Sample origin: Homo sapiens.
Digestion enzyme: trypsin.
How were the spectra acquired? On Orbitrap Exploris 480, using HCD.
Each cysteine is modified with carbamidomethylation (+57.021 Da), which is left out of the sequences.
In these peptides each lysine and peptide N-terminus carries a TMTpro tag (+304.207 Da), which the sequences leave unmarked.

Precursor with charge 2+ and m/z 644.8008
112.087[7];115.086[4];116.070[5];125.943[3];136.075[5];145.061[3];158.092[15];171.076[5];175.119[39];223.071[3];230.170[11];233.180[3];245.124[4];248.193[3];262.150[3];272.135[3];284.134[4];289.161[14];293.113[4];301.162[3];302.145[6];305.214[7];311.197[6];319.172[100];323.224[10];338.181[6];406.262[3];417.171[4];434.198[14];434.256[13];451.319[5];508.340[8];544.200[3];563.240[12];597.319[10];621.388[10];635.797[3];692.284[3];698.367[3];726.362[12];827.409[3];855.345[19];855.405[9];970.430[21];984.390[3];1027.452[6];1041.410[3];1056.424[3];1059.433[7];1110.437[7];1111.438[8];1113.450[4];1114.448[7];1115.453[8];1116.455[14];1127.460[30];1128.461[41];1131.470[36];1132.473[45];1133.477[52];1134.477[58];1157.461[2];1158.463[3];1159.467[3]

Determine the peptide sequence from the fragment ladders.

At charge 2+, a precursor m/z of 644.8008 gives a neutral mass of 1287.587 Da.

In the y series, reading runs from the C-terminus and begins at water plus a proton (19.018):
y1 175.119: +156.101 = R
y2 262.150: +87.031 = S
y3 319.172: +57.022 = G
y4 434.198: +115.026 = D
y5 563.240: +129.042 = E
y6 692.284: +129.044 = E
y7 855.345: +163.061 = Y
From the last y ion up to MH+: 433.25 = E with the terminal +304.21

With a proton (1.007) as the starting point, the b ladder from the N-terminus reads:
b1 434.256: +433.249 = E with the terminal +304.21
b2 597.319: +163.063 = Y
b3 726.362: +129.043 = E
b4 855.405: +129.043 = E
b5 970.430: +115.025 = D
b6 1027.452: +57.022 = G
Difference between MH+ less water and the last b ion: 243.13 = a gap (could be R + S, in either order)

So the match is EYEEDGSR, and its mass works out to 1287.590 Da.

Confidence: 0.99
Peaks accounted for: y1 175.119, y2 262.150, y3 319.172, y4 434.198, y5 563.240, y6 692.284, y7 855.345, b1 434.256, b2 597.319, b3 726.362, b4 855.405, b5 970.430, b6 1027.452, y1-17 158.092, y2-17 245.124, y3-18 301.162, y3-17 302.145, y4-17 417.171, a1 406.262, a3 698.367, a4 827.409, parent-18^2 635.797, R-17 immonium 112.087, Y immonium 136.075, intact tag 305.214